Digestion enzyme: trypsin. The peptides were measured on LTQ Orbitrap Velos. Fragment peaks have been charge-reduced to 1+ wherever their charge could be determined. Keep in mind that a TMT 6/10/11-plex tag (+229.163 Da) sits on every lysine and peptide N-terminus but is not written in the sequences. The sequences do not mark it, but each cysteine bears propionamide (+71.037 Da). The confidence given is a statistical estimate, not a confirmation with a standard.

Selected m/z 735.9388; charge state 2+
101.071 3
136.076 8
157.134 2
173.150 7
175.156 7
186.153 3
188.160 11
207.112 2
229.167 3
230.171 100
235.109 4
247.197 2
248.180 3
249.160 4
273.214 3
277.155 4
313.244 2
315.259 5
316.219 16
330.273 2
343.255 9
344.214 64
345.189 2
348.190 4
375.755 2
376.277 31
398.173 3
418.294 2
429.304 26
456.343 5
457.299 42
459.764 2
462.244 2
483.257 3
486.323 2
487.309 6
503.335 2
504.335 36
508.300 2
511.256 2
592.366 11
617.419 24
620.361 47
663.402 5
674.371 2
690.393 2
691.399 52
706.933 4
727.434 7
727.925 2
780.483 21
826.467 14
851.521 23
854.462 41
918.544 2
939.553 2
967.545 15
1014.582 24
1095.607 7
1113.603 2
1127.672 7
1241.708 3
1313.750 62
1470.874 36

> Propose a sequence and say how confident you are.
NLYAYIQK
Est. probability: 99%

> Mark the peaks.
{"cleaved tag": 230.171, "b1": 344.214, "b4": 691.399, "b3": 620.361, "b2": 457.299, "b5": 854.462, "precursor": 1470.874, "y2": 504.335, "y1": 376.277, "a2": 429.304, "y3": 617.419, "y6": 1014.582, "y5": 851.521, "y4": 780.483, "a1": 316.219, "b6": 967.545, "a5": 826.467, "a3": 592.366, "imm Y": 136.076, "b7": 1095.607, "precursor-NH3^2+": 727.434, "y7": 1127.672, "y2-NH3": 487.309, "a4": 663.402, "internal LYA": 348.190, "internal LY": 277.155, "internal YA": 235.109, "internal LY-CO": 249.160, "internal YAY": 398.173, "imm Q": 101.071, "internal YA-CO": 207.112, "a6": 939.553, "y2-H2O": 486.323, "internal LYAY": 511.256, "b4-NH3": 674.371}

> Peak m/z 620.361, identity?
The ion b3 accounts for m/z 620.361: the first 3 residues (NLY), charge 1+.